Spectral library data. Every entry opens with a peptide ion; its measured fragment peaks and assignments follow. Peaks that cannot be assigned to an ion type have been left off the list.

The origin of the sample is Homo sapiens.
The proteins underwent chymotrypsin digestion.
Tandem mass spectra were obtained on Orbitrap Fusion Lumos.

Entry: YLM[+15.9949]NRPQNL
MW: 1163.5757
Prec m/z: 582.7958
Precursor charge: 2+
#m/z  abundance  Annotation
101.071  6  imm(Q)
132.102  8  y_1
136.076  94  imm(Y)
226.120  11  int PQ
229.118  14  y_2-17
246.144  8  y_2
249.160  100  a_2
277.155  27  b_2
424.192  10  b_3
436.211  12  y_7-17^2
471.257  12  y_4
517.250  12  b_8^2
627.359  12  y_5
694.336  18  b_5
741.404  45  y_6
824.438  41  y_7-64
871.414  17  y_7-17
888.436  95  y_7
919.454  17  b_7
1001.518  11  y_8
1033.485  11  b_8
END
ID confidence: confident, 99%